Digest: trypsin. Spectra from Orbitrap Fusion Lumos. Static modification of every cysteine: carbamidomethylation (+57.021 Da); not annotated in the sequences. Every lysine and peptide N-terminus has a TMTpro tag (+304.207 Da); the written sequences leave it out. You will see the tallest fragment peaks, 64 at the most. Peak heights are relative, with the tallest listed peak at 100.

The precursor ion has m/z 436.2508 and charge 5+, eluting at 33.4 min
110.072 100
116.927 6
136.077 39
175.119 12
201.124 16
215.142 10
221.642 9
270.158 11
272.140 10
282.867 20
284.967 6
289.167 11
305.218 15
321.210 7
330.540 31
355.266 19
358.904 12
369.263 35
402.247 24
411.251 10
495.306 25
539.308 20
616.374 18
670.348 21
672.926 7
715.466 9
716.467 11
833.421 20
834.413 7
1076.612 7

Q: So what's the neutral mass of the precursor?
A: 2176.218 Da [(m/z − 1.00728) × 5].

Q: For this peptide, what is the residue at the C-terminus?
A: Arginine, written R.

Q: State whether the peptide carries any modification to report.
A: Negative.

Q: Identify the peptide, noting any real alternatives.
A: {"KHDIELYMHLNR": "99%"}

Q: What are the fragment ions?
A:
immonium H 110.072
immonium Y 136.077
y1 175.119
y4²⁺ 270.158
y2-NH3 272.140
y2 289.167
cleaved tag 305.218
b3³⁺ 330.540
b1²⁺ 369.263
y3 402.247
b5³⁺ 411.251
b3²⁺ 495.306
y4 539.308
b5²⁺ 616.374
y5 670.348
y6 833.421

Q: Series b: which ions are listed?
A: b1, b3 and b5.

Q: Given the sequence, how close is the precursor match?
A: The error is +4.8 ppm, given a calculated m/z of 436.2487.